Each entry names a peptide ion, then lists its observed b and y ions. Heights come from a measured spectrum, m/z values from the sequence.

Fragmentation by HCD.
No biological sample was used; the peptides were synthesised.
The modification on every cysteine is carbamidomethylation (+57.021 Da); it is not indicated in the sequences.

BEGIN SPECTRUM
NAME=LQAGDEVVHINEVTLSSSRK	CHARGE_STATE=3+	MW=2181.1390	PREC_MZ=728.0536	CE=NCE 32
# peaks
147.113=6.00[y1] 239.143=2.00[y4(2+)]
242.150=42.99[b2] 303.214=1.00[y2]
313.187=6.00[b3] 477.278=2.00[y4]
564.310=10.00[y5] 677.394=6.00[y6]
685.873=14.00[y12(2+)] 735.407=8.00[y13(2+)]
778.442=15.00[y7] 784.941=5.00[y14(2+)]
849.463=7.00[y15(2+)] 877.510=5.00[y8]
906.976=7.00[y16(2+)] 935.487=32.01[y17(2+)]
971.005=100.00[y18(2+)] 1035.035=2.00[y19(2+)]
1120.596=17.00[y10] 1233.680=8.00[y11]
1370.739=8.00[y12] 1469.807=2.00[y13]
END SPECTRUM

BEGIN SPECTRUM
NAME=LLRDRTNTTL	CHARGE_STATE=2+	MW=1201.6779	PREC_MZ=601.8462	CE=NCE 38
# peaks
132.102=5.00[y1] 227.175=4.00[b2]
233.150=11.00[y2] 327.706=5.00[b5(2+)]
378.230=1.00[b6(2+)] 383.277=4.00[b3]
435.251=4.00[b7(2+)] 485.775=3.00[b8(2+)]
488.762=5.00[y8(2+)] 498.303=12.00[b4]
536.299=9.00[b9(2+)] 545.304=100.00[y9(2+)]
654.405=1.00[b5] 705.389=11.00[y6]
755.452=2.00[b6] 820.416=8.00[y7]
END SPECTRUM

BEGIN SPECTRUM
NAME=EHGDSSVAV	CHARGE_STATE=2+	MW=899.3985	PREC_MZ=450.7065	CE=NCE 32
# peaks
118.086=100.00[y1] 189.123=91.02[y2]
267.109=39.99[b2] 307.114=1.00[b6(2+)]
324.130=9.00[b3] 439.157=15.00[b4]
526.189=17.00[b5] 613.221=72.02[b6]
712.290=58.01[b7] 783.327=29.00[b8]
END SPECTRUM

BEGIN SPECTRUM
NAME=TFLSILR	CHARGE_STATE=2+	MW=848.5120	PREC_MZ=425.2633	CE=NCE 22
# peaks
175.119=2.00[y1] 249.123=41.99[b2]
288.203=2.00[y2] 301.205=3.00[y5(2+)]
362.207=5.00[b3] 374.739=3.00[y6(2+)]
401.287=4.00[y3] 488.319=37.99[y4]
601.403=100.00[y5] 748.472=5.00[y6]
END SPECTRUM

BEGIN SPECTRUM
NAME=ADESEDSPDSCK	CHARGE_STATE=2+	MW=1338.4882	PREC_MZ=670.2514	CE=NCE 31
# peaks
147.113=8.00[y1] 187.071=83.01[b2]
307.143=23.00[y2] 316.114=21.00[b3]
394.175=33.01[y3] 403.146=8.00[b4]
509.202=6.00[y4] 606.255=100.00[y5]
693.287=81.01[y6] 808.314=87.01[y7]
937.357=49.00[y8] 1024.389=95.02[y9]
1153.431=22.00[y10]
END SPECTRUM

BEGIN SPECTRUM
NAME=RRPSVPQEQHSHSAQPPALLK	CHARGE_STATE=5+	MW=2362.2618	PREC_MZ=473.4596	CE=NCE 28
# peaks
147.113=15.00[y1] 187.144=2.00[y3(2+)]
260.197=8.00[y2] 271.189=4.00[y5(2+)]
298.685=5.00[b5(2+)] 319.715=48.00[y6(2+)]
373.281=5.00[y3] 411.241=9.00[b7(2+)]
434.894=5.00[b11(3+)] 444.318=10.00[y4]
471.925=10.00[y13(3+)] 475.762=20.00[b8(2+)]
480.580=28.00[b12(3+)] 509.591=49.00[b13(3+)]
533.270=64.01[b14(3+)] 539.791=10.00[b9(2+)]
541.371=54.00[y5] 575.956=75.98[b15(3+)]
608.321=16.00[b10(2+)] 638.424=100.00[y6]
640.658=2.00[b17(3+)] 643.354=7.00[y12(2+)]
651.837=13.00[b11(2+)] 664.337=6.00[b18(3+)]
720.366=8.00[b12(2+)] 766.482=2.00[y7]
799.401=7.00[b14(2+)] 863.430=7.00[b15(2+)]
END SPECTRUM

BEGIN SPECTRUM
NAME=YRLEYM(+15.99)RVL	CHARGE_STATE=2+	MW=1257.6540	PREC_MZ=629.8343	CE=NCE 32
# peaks
132.102=8.00[y1] 231.170=10.00[y2]
320.172=26.00[b2] 349.189=1.00[y5(2+)]
387.271=9.00[y3] 433.256=4.00[b3]
436.702=3.00[b6(2+)] 514.753=30.00[b7(2+)]
534.307=13.00[y4] 548.303=2.00[y8(2+)]
562.298=37.01[b4] 564.287=8.00[b8(2+)]
697.370=100.00[y5] 725.362=21.00[b5]
826.413=12.00[y6] 872.397=7.00[b6]
939.497=18.99[y7]
END SPECTRUM

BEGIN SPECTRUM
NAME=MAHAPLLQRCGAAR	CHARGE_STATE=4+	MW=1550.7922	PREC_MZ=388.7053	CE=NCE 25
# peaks
175.119=4.00[y1] 246.156=2.00[y2]
254.620=5.00[b5(2+)] 311.163=5.00[b6(2+)]
317.193=1.00[y3] 340.144=10.00[b3]
345.677=7.00[y6(2+)] 374.215=2.00[y4]
381.213=6.00[y10(3+)] 409.706=85.01[y7(2+)]
411.181=17.00[b4] 450.579=6.00[y12(3+)]
466.248=100.00[y8(2+)] 474.258=16.00[y13(3+)]
508.234=8.00[b5] 522.790=18.01[y9(2+)]
534.245=3.00[y5] 571.317=26.00[y10(2+)]
606.835=18.99[y11(2+)] 621.318=16.00[b6]
END SPECTRUM

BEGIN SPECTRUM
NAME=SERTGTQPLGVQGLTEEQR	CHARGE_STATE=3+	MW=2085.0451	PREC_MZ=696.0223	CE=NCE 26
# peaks
175.119=5.00[y1] 217.082=2.00[b2]
303.178=10.00[y2] 331.659=3.00[y5(2+)]
373.183=3.00[b3] 380.683=10.00[b7(2+)]
388.201=1.00[y6(2+)] 429.209=30.00[b8(2+)]
432.220=10.00[y3] 474.231=1.00[b4]
480.741=15.00[y8(2+)] 485.751=13.00[b9(2+)]
514.262=39.99[b10(2+)] 530.275=5.00[y9(2+)]
531.252=1.00[b5] 558.786=2.00[y10(2+)]
561.263=17.00[y4] 563.796=27.00[b11(2+)]
627.826=12.00[b12(2+)] 632.300=5.00[b6]
656.336=18.99[b13(2+)] 662.310=50.00[y5]
663.854=38.99[y12(2+)] 712.878=7.00[b14(2+)]
760.358=77.98[b7] 763.402=3.00[b15(2+)]
775.394=18.01[y6] 832.416=100.00[y7]
960.474=56.98[y8] 970.495=23.00[b9]
1027.517=35.01[b10] 1059.543=7.00[y9]
1116.564=40.99[y10] 1126.585=22.00[b11]
1229.648=3.00[y11] 1254.644=2.00[b12]
1311.665=2.00[b13] 1326.701=4.00[y12]
END SPECTRUM

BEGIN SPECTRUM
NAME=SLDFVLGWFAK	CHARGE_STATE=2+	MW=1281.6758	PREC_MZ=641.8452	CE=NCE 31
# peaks
147.113=8.00[y1] 201.123=49.00[b2]
218.150=12.00[y2] 316.150=74.02[b3]
365.218=29.00[y3] 463.219=18.01[b4]
551.298=15.00[y4] 562.287=10.00[b5]
608.319=68.99[y5] 675.371=1.00[b6]
721.403=100.00[y6] 820.472=58.98[y7]
967.540=38.99[y8] 1082.567=93.99[y9]
END SPECTRUM

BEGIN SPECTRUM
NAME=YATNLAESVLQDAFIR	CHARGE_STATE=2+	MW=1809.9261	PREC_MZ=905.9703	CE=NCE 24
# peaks
175.119=23.00[y1] 235.108=18.99[b2]
288.203=18.01[y2] 336.155=12.00[b3]
435.271=27.00[y3] 450.198=17.00[b4]
506.309=21.00[y4] 563.282=49.00[b5]
621.336=37.99[y5] 634.320=27.00[b6]
681.375=2.00[y12(2+)] 738.396=2.00[y13(2+)]
749.394=54.00[y6] 763.362=18.99[b7]
788.920=9.00[y14(2+)] 850.394=6.00[b8]
862.478=89.99[y7] 949.463=8.00[b9]
961.547=31.01[y8] 1048.579=77.98[y9]
1062.547=8.00[b10] 1177.621=73.00[y10]
1190.605=4.00[b11] 1248.658=100.00[y11]
1305.632=2.00[b12] 1361.742=16.00[y12]
1376.669=3.00[b13] 1475.785=8.00[y13]
1523.738=2.00[b14] 1576.833=3.00[y14]
1636.822=1.00[b15]
END SPECTRUM

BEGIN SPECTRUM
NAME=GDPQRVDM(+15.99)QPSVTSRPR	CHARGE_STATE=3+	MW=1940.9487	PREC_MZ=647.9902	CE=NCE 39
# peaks
173.056=20.00[b2] 175.119=39.99[y1]
214.640=4.00[y3(2+)] 258.156=16.00[y4(2+)]
272.172=48.00[y2] 308.680=16.00[y5(2+)]
358.214=16.00[y6(2+)] 428.273=8.00[y3]
450.257=100.00[y8(2+)] 514.286=12.00[y9(2+)]
515.305=16.00[y4] 554.268=16.00[b5]
587.803=16.00[y10(2+)] 616.353=60.01[y5]
645.317=8.00[y11(2+)] 653.337=8.00[b6]
715.421=28.00[y6] 768.363=39.99[b7]
802.453=36.01[y7] 899.506=64.01[y8]
915.399=12.00[b8] 1043.458=12.00[b9]
END SPECTRUM